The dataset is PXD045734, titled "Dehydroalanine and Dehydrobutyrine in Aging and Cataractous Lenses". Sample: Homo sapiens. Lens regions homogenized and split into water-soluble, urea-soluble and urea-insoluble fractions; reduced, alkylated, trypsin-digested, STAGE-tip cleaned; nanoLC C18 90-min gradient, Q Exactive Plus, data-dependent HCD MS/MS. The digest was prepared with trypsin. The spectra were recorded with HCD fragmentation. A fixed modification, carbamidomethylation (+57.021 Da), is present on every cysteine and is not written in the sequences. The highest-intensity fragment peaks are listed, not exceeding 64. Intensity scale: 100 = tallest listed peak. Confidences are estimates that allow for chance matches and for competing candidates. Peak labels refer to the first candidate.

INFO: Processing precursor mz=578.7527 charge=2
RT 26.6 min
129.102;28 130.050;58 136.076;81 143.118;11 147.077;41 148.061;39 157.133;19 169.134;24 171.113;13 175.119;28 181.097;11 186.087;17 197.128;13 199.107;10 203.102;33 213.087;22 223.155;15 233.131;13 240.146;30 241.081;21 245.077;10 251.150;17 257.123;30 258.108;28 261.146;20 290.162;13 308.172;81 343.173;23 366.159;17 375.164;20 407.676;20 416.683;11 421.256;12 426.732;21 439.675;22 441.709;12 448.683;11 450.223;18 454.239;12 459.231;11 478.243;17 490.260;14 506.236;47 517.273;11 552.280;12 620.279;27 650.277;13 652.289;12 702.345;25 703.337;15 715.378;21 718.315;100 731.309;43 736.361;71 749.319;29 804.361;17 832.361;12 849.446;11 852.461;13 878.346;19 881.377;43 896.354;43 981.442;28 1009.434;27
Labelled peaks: y1 = 148.06 | y2 = 261.15 | b2 = 245.08 | b6 = 749.32 | b6++ = 375.16 | b7 = 896.35 | b7++ = 448.68 | b8 = 1009.43 | y1-H2O = 130.05 | b6-H2O = 731.31 | b6-H2O++ = 366.16 | b7-CH4SO = 832.36 | b7-H2O = 878.35 | b7-H2O++ = 439.68 | a8 = 981.44 | Imm-Y = 136.08
Best candidate: EDYRGQM[Oxidation]IE (confidence 95%)
Monoisotopic mass: 1155.4866 Da | Precursor mass error: +3.6 ppm | Explained intensity: 30% | Neutral mass: 1155.491 Da | Residues the ladder does not order: E1-D2, Y3-Q6